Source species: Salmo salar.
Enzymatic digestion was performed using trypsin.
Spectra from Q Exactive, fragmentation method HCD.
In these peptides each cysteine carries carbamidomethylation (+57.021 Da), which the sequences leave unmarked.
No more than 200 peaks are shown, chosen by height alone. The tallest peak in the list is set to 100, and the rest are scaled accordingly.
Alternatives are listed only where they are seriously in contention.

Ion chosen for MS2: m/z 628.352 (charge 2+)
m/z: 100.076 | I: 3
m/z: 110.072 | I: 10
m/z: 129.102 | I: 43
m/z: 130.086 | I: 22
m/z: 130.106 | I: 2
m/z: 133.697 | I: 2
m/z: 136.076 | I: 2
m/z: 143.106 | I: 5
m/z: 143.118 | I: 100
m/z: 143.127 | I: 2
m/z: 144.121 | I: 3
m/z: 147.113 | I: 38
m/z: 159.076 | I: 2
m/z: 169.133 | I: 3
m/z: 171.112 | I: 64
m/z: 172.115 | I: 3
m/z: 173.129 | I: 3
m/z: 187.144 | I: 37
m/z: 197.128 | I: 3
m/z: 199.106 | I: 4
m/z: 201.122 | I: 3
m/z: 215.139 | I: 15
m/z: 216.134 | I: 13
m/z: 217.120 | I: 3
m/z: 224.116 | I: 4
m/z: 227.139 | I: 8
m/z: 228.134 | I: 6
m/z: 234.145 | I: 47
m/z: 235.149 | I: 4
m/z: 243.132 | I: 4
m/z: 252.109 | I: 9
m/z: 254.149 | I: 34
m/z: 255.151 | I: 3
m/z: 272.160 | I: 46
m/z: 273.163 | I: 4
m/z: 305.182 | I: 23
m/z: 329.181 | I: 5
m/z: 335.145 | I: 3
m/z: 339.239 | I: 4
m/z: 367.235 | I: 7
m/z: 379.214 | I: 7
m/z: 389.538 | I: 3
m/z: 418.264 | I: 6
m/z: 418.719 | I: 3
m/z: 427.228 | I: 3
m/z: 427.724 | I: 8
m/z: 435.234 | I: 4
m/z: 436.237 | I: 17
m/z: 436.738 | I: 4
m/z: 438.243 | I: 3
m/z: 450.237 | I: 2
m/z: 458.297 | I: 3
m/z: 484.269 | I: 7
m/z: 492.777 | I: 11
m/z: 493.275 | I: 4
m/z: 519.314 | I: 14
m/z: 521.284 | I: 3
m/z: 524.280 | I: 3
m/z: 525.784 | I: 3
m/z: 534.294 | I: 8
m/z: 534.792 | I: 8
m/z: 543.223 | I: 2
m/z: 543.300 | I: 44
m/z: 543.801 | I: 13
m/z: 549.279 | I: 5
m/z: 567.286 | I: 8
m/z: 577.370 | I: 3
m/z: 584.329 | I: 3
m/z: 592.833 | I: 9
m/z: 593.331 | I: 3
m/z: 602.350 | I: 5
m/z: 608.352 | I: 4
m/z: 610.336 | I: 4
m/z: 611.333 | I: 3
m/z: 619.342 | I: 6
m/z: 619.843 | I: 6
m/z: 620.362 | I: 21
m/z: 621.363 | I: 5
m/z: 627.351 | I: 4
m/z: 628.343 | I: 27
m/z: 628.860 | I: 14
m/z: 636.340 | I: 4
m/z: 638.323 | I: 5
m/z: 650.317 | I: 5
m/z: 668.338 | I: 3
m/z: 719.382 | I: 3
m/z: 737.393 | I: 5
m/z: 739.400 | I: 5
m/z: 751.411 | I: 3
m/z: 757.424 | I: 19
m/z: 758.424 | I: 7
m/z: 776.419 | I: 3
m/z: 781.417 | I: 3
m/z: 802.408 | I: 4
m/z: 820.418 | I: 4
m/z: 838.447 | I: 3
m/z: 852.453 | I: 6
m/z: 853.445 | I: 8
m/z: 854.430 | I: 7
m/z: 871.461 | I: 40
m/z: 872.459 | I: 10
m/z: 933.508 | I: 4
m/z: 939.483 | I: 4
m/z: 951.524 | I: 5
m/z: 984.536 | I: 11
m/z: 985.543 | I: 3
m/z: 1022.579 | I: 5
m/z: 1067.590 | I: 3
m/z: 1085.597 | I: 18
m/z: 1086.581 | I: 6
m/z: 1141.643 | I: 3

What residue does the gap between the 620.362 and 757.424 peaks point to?
For a gap of 137.062, the match is histidine (H), with residue mass 137.059.

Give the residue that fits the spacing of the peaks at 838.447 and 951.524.
Subtraction gives 113.077, which matches the residue mass of leucine or isoleucine (L/I) (113.084).

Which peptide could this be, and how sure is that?
1. AVTINHTTLASK - 0.99

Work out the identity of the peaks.
143.118 a2 | 171.112 b2 | 234.145 y2 | 272.160 b3 | 543.300 y10++ | 129.102 y1-H2O | 871.461 y8 | 147.113 y1 | 187.144 int TI-CO | 254.149 b3-H2O | 305.182 y3 | 130.086 y1-NH3 | 620.362 y6 | 757.424 y7 | 1085.597 y10 | 436.237 y8++ | 215.139 int TI | 519.314 y5 | 216.134 y2-H2O | 543.801 y10++ iso1 | 984.536 y9 | 492.777 y9++ | 872.459 y8 iso1 | 110.072 H immonium | 252.109 int NH | 592.833 y11++ | 534.294 y10-H2O++ | 427.724 y8-NH3++ | 534.792 y10-H2O++ iso1 | 853.445 y8-H2O | 367.235 b4-H2O | 484.269 y9-NH3++ | 854.430 y8-NH3 | 379.214 y7++ | 758.424 y7 iso1 | 619.843 prec-NH3++ | 619.342 prec-H2O++ | 418.264 y4 | 228.134 int IN | 621.363 y6 iso1 | 737.393 b7 | 739.400 y7-H2O | 602.350 y6-H2O | 329.181 int TIN | 951.524 b9 | 636.340 b6 | 273.163 b3 iso1 | 933.508 b9-H2O | 493.275 y9++ iso1 | 235.149 y2 iso1 | 608.352 a6 | 436.738 y8++ iso1 | 224.116 int NH-CO | 593.331 y11++ iso1 | 838.447 b8 | 144.121 a2 iso1 | 172.115 b2 iso1 | 985.543 y9 iso1 | 1067.590 y10-H2O | 427.228 y8-H2O++ | 201.122 int VT | 719.382 b7-H2O | 584.329 y11-NH3++ | 197.128 int TI-H2O | 255.151 b3-H2O iso1 | 173.129 int VT-CO | 217.120 y2-NH3 | 130.106 y1-H2O iso1 | 159.076 int AS

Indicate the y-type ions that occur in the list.
y1, y2, y3, y4, y5, y6, y7, y8, y9, y10 and y11.

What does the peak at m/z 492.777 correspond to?
For m/z 492.777, the assignment is y9++: the last 9 residues (INHTTLASK), charge 2+.